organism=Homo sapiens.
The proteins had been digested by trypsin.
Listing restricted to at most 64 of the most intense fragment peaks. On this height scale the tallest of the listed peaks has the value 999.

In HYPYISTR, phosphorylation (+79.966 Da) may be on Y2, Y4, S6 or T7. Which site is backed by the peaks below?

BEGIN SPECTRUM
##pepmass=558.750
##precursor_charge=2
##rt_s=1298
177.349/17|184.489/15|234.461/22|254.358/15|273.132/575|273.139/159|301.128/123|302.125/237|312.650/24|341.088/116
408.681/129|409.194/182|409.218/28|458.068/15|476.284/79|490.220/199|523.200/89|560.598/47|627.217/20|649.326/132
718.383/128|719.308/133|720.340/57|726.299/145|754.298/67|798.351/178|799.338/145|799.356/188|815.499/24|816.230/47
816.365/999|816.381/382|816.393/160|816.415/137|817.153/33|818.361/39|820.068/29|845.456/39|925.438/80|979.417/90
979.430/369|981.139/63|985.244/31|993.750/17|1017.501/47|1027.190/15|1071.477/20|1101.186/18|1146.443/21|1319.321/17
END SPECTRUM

The site of modification is Y4; the peptide is HYPY[Phospho]ISTR. The ion evidence from y6++ at 408.681, y5+ at 719.308 and y6+ at 816.365 matches a modified Y4 and not a modification on Y2. The evidence from y4+ at 476.284 and b5+ at 754.298 fits Y4 and not S6. When tested against y4+ at 476.284 and b5+ at 754.298, the placement at Y4 holds and the placement at T7 does not.

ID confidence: 99%
Assigned peaks:
476.28	y4+
719.31	y5+
816.37	y6+
408.68	y6++
979.43	y7+
490.22	y7++
301.13	b2+
754.30	b5+
798.35	y6-H2O+
799.34	y6-NH3+
273.13	a2+
726.30	a5+
341.09	internal PY[Phospho]